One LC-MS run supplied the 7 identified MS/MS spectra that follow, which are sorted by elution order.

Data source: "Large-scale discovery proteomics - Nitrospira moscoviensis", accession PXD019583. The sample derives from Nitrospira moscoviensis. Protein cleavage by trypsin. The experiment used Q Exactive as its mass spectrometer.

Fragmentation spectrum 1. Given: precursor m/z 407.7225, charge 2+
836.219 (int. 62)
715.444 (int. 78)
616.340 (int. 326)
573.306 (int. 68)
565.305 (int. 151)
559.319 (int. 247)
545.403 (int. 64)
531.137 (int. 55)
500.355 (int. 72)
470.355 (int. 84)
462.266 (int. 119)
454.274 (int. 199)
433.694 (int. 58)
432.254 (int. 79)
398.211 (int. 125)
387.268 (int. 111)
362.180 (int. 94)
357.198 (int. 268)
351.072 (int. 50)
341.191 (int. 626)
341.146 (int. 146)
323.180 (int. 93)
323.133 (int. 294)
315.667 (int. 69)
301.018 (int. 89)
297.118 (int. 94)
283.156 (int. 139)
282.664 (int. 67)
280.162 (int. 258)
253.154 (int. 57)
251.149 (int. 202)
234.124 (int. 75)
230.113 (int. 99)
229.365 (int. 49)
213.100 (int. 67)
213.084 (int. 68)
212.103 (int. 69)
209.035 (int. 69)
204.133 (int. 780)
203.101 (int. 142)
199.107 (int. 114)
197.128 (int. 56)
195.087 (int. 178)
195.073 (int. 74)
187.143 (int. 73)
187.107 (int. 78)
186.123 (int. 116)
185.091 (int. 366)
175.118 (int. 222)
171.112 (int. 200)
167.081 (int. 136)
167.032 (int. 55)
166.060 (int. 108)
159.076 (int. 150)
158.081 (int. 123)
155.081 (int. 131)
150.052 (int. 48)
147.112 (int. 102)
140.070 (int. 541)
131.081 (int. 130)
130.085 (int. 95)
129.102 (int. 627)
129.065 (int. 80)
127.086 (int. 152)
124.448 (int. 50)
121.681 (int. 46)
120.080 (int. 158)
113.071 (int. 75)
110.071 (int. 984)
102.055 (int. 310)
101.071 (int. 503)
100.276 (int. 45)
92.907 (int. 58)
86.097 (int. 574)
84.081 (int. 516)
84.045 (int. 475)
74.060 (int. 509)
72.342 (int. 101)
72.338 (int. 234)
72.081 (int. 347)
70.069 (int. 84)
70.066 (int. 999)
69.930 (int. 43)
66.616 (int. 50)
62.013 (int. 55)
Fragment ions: 70.066 = imm P, 86.097 = imm L/I, 74.060 = a1, 616.340 = y6, 357.198 = y7++, 280.162 = y5++, 559.319 = y5, 175.118 = y1, 171.112 = a2, 462.266 = y4, 199.107 = b2
Possible peptides: {"TPGPSSLR": "secure, 99%"}
Mods: none
Chemical formula: C34H59N11O12
Bonds covered: 5 of 7
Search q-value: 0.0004
Precursor neutral mass: 813.430 Da

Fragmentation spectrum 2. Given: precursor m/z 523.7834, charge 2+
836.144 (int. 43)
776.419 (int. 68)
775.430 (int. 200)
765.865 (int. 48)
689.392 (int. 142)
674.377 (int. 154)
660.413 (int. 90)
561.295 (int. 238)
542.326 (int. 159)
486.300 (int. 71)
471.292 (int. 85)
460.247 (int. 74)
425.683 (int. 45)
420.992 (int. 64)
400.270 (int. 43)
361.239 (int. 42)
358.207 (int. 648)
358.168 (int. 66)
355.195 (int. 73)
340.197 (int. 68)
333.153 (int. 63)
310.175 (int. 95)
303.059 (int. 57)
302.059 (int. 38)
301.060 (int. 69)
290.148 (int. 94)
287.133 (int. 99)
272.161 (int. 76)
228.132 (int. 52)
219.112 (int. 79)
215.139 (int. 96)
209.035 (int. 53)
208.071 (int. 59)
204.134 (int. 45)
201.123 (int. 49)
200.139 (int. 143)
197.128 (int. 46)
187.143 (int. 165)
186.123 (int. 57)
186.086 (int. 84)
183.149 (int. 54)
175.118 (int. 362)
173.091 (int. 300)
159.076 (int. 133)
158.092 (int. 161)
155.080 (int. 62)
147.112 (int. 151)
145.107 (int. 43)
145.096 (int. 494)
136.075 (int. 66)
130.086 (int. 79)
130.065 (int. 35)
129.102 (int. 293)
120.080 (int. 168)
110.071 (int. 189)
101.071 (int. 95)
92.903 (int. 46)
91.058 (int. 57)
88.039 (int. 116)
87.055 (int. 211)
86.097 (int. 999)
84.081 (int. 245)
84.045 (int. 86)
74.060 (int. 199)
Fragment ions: 86.097 = imm L/I, 358.207 = y4, 145.096 = a2, 173.091 = b2, 129.102 = y1-H2O, 84.081 = imm K-NH3, 87.055 = imm N, 74.060 = a1, 120.080 = imm F, 158.092 = int. AN-CO, 542.326 = y6, 147.112 = y1, 689.392 = y7, 287.133 = b3, 290.148 = int. AFA, 471.292 = y5, 186.086 = int. AN, 130.086 = y1-NH3, 219.112 = int. AF, 340.197 = y4-H2O, 358.168 = b4, 333.153 = int. NAF, 155.080 = b2-H2O, 186.123 = y2-H2O, 204.134 = y2
Possible peptides: {"TANAFALPGGK": "secure, 99%"}
Mods: none
Chemical formula: C47H75N13O14
Bonds covered: 8 of 10
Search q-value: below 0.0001
Precursor neutral mass: 1045.552 Da
Likely also present: TGLTITAVDR, charge 2, m/z 523.79; its peaks: 159.076 = b2, 175.118 = y1, 272.161 = b3, 460.247 = y4, 561.295 = y5, 674.377 = y6, 775.430 = y7

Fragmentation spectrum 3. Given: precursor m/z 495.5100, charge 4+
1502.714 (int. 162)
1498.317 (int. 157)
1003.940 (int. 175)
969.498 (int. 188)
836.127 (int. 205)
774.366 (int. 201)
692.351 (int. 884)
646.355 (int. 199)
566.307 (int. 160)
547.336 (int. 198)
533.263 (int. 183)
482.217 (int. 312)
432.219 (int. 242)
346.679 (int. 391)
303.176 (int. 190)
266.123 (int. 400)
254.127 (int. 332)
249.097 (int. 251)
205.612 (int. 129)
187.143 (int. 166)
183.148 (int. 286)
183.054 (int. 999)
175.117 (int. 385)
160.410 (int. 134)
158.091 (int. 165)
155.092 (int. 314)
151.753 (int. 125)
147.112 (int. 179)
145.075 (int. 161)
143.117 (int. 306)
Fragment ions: 266.123 = b2, 175.117 = y1, 249.097 = b2-NH3, 432.219 = y4, 646.355 = y6, 303.176 = y3, 533.263 = y5, 158.091 = y1-NH3
Possible peptides: {"HQPPFTSRPWVLTEAGR": "probable, 90%"}
Mods: none
Chemical formula: C90H135N27O24
Bonds covered: 6 of 16
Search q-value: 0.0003
Precursor neutral mass: 1978.011 Da

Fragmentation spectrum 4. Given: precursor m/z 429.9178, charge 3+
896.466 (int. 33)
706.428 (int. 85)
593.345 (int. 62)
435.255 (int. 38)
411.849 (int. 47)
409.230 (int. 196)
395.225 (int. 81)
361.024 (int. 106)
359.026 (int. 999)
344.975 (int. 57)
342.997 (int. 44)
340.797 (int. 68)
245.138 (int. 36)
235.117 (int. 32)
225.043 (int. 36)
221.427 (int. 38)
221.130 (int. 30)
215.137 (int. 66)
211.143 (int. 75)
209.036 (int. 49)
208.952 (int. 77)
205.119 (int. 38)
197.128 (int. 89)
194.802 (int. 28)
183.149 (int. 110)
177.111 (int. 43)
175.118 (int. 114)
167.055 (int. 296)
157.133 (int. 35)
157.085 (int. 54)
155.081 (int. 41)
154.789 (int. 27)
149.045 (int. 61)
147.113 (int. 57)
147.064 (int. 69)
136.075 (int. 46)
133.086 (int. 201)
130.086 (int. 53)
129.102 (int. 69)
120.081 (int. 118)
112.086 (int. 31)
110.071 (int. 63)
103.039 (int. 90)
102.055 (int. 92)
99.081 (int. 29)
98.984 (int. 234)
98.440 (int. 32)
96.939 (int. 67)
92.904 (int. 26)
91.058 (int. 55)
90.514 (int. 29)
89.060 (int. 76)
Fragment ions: 409.230 = y3, 175.118 = y1, 102.055 = a1, 706.428 = y6, 215.137 = a2, 110.071 = imm H, 593.345 = y5, 205.119 = y3++, 112.086 = imm R-NH3
Possible peptides: {"ELEPLLAIPHR": "probable, 90%"}
Mods: none
Chemical formula: C59H98N16O16
Bonds covered: 4 of 10
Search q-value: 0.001
Precursor neutral mass: 1286.732 Da

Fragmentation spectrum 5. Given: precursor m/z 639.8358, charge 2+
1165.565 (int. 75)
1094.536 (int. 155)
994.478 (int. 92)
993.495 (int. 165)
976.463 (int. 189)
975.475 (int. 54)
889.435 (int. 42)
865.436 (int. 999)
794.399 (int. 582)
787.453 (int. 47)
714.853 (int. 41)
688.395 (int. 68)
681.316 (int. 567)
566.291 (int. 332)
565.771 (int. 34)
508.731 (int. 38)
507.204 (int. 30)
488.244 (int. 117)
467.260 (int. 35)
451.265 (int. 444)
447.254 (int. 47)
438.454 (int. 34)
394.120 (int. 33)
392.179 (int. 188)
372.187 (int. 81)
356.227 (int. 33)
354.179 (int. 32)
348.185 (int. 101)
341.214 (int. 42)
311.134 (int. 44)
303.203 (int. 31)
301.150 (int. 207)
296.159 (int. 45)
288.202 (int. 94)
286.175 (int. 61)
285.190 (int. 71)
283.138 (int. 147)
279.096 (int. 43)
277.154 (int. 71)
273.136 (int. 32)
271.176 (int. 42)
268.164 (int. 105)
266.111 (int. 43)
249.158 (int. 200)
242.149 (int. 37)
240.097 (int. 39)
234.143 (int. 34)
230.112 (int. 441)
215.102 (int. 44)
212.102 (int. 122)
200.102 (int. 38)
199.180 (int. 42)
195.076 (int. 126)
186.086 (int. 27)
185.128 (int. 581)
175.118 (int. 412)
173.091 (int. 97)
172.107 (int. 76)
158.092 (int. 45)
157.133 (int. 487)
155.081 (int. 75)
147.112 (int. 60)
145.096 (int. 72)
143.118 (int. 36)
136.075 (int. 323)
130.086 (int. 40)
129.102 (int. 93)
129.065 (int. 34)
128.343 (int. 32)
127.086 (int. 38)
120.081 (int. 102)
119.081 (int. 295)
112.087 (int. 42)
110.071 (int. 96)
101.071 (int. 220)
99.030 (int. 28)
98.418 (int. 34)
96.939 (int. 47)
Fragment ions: 865.436 = y7, 794.399 = y6, 185.128 = b2, 681.316 = y5, 157.133 = a2, 451.265 = y3, 230.112 = int. TQ, 175.118 = y1, 566.291 = y4, 136.075 = imm Y, 101.071 = imm Q, 301.150 = int. ATQ, 249.158 = int. YL-CO, 976.463 = y8-NH3, 392.179 = int. DYL, 993.495 = y8, 1094.536 = y9, 283.138 = int. ATQ-H2O, 212.102 = int. TQ-H2O, 488.244 = y8-H2O++, 268.164 = b3-H2O, 173.091 = int. AT, 288.202 = y2, 372.187 = int. ATQA, 172.107 = int. QA-CO, 155.081 = int. AT-H2O, 145.096 = int. AT-CO, 277.154 = int. YL, 286.175 = b3, 158.092 = y1-NH3, 279.096 = int. DY, 271.176 = y2-NH3, 112.087 = imm R-NH3, 200.102 = int. QA, 467.260 = b5-H2O, 394.120 = int. DDY, 507.204 = int. IDDY
Possible peptides: {"LATQAIDDYLR": "secure, 99%"}
Mods: none
Chemical formula: C56H91N15O19
Bonds covered: 9 of 10
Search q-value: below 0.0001
Precursor neutral mass: 1277.657 Da

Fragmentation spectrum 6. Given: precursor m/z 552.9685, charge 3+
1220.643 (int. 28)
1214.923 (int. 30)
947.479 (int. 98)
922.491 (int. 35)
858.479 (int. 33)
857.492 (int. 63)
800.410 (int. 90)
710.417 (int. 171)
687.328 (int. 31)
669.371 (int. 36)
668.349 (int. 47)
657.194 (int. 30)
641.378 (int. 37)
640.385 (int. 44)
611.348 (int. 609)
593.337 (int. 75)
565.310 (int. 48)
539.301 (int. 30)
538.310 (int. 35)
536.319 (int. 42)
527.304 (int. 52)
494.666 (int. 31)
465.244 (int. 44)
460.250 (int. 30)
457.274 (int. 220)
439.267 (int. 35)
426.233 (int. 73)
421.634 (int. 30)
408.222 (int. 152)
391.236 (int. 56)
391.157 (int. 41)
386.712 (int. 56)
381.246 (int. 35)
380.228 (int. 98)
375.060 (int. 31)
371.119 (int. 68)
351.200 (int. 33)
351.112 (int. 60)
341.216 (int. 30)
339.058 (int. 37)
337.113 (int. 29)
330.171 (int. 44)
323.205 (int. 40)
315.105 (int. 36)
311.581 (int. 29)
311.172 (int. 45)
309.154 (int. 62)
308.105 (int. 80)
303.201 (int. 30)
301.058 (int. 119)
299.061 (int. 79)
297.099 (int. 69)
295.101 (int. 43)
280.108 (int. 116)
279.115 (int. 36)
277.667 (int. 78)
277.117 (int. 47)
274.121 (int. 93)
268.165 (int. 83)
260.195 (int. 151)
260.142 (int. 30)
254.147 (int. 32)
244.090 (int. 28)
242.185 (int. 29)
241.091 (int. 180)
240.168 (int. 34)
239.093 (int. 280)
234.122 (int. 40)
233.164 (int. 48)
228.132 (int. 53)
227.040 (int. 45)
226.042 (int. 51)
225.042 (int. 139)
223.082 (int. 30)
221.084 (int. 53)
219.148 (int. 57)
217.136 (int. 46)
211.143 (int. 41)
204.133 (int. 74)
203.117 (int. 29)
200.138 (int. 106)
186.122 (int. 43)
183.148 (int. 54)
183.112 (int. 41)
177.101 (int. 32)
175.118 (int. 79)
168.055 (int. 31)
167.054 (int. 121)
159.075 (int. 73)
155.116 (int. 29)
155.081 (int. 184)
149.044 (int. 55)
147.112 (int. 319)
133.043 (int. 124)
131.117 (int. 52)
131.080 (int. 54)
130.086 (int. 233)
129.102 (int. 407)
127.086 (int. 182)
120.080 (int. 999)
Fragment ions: 120.080 = imm F, 611.348 = y7, 129.102 = y1-H2O, 147.112 = y1, 130.086 = y1-NH3, 457.274 = y5, 710.417 = y8, 408.222 = int. PPGVG, 133.043 = imm C(cam), 947.479 = b8, 800.410 = b7, 268.165 = int. GPI, 277.667 = y6++, 204.133 = y2, 857.492 = y9, 309.154 = int. GPPG, 527.304 = b5, 311.172 = int. PGVG, 640.385 = b6, 186.122 = y2-H2O, 381.246 = int. GPIL, 351.200 = int. VGPP, 254.147 = int. VGP, 303.201 = y3, 260.142 = b2
Possible peptides: {"MKGPILC[Carbamidomethyl]FVGPPGVGK": "secure, 99%"}
Mods: carbamidomethylation on C7
Chemical formula: C76H125N19O18S2
Bonds covered: 11 of 15
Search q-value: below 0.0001
Precursor neutral mass: 1655.884 Da

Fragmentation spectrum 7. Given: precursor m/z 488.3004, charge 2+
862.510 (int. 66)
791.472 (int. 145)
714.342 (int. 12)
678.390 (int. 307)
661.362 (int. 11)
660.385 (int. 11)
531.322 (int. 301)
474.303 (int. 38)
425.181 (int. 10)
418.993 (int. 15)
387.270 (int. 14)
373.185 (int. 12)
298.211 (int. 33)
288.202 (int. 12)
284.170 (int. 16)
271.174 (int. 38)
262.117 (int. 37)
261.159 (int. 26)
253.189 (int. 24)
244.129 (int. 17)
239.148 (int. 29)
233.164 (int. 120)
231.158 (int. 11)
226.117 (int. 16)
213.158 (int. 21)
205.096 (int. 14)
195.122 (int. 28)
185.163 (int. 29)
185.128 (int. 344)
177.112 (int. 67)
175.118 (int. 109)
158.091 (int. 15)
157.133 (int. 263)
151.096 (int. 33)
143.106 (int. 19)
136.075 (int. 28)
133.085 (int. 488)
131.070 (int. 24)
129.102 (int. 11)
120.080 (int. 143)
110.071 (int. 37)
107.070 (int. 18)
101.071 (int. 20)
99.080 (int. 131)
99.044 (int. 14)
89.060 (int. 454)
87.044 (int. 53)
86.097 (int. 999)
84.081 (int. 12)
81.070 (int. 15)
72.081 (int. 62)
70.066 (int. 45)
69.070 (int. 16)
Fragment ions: 86.097 = imm L/I, 185.128 = b2, 678.390 = y6, 531.322 = y5, 157.133 = a2, 791.472 = y7, 120.080 = imm F, 233.164 = int. LF-CO, 175.118 = y1, 862.510 = y8, 72.081 = imm V, 271.174 = y2-NH3, 474.303 = y4, 298.211 = b3, 185.163 = int. VL-CO, 261.159 = int. LF, 213.158 = int. VL, 244.129 = int. GSV, 226.117 = int. GSV-H2O, 158.091 = y1-NH3, 205.096 = int. FG, 387.270 = y3, 288.202 = y2, 660.385 = y6-H2O, 661.362 = y6-NH3
Possible peptides: {"LALFGSVLR": "secure, 99%"}
Mods: none
Chemical formula: C46H78N12O11
Bonds covered: 8 of 8
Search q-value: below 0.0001
Precursor neutral mass: 974.586 Da